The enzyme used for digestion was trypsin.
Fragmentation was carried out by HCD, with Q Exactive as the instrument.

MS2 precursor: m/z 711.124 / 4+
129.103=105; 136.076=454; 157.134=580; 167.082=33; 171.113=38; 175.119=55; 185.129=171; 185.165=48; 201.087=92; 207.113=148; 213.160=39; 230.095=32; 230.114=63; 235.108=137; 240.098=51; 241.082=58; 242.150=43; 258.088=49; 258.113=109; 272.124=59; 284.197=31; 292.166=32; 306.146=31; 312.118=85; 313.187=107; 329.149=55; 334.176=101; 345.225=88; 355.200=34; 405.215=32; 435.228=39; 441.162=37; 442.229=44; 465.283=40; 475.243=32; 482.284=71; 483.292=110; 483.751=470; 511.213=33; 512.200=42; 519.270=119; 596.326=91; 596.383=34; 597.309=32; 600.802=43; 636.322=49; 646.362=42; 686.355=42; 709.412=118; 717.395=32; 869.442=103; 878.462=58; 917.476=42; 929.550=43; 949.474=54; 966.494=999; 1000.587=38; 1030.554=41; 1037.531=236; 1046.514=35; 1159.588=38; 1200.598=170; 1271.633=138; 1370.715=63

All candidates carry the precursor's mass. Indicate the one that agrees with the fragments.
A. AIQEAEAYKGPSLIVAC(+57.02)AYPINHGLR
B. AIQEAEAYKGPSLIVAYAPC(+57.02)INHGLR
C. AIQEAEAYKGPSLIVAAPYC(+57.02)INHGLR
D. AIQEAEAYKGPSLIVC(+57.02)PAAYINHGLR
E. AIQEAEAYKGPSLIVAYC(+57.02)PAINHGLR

Option: B; peptide: AIQEAEAYKGPSLIVAYAPC(+57.02)INHGLR.

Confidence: 0.99
Fragment annotation:
175.119  y1
345.225  y3
482.284  y4
596.326  y5
709.412  y6
869.442  y7
435.228  y7++
966.494  y8
483.751  y8++
1037.531  y9
519.270  y9++
1200.598  y10
600.802  y10++
1271.633  y11
636.322  y11++
185.129  b2
313.187  b3
442.229  b4
949.474  y8-NH3
157.134  a2
171.113  internal VA
185.165  internal IV-CO
201.087  internal EA
207.113  internal AY-CO
213.160  internal IV
235.108  internal AY
242.150  internal IQ
272.124  internal AEA
284.197  internal IVA
292.166  internal YK
306.146  internal AYA
329.149  internal QEA
334.176  internal VAY
355.200  internal GPSL
405.215  internal VAYA
136.076  imm(Y)